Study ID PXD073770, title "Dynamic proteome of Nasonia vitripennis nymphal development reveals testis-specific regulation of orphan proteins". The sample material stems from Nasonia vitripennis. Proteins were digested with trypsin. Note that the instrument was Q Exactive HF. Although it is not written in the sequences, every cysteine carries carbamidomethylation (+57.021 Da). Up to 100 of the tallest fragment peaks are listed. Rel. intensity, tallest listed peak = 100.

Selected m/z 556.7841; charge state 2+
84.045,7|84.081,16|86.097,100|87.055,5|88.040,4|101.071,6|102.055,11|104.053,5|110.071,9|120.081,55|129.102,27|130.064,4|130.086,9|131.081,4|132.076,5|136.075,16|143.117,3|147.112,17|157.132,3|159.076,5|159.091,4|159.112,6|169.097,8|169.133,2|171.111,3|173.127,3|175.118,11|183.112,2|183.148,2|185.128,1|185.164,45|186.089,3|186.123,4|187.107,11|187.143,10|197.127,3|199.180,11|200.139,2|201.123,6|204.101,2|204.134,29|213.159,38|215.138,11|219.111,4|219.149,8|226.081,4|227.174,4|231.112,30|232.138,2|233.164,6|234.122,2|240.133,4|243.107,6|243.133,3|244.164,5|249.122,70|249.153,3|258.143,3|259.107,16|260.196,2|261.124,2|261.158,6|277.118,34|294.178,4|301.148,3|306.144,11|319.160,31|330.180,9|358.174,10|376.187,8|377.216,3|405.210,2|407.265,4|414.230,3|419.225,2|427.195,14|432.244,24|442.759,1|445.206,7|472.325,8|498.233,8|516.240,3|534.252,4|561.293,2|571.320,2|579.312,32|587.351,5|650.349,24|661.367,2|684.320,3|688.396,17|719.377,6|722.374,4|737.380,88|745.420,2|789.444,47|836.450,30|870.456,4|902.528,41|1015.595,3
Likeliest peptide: EFVSAFLDGK
Estimated probability: 99%
Alternatives: none
Theoretical neutral mass: 1111.5550 Da | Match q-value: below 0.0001 | Organism: Nasonia vitripennis | Order not shown by the fragments: E1-F2
Matched peaks:
ion	m/z
E-H2O immonium	84.045
K-NH3 immonium	84.081
L/I immonium	86.097
D immonium	88.040
a1	102.055
F immonium	120.081
y1-H2O	129.102
y1-NH3	130.086
int SA-CO	131.081
y1	147.112
int SA	159.076
y2-H2O	186.123
y2-NH3	187.107
y2	204.134
int AF	219.111
int FL-CO	233.164
int VSA-H2O	240.133
a2	249.122
int VSA	258.143
b2-H2O	259.107
int FL	261.158
b2	277.118
y3-H2O	301.148
int SAF	306.144
y3	319.160
b3-H2O	358.174
b3	376.187
int FVSA	405.210
y4-H2O	414.230
int SAFL	419.225
y4	432.244
b4-H2O	445.206
b5-H2O	516.240
b5	534.252
y5	579.312
y6	650.349
y7-H2O	719.377
y7	737.380
y8	836.450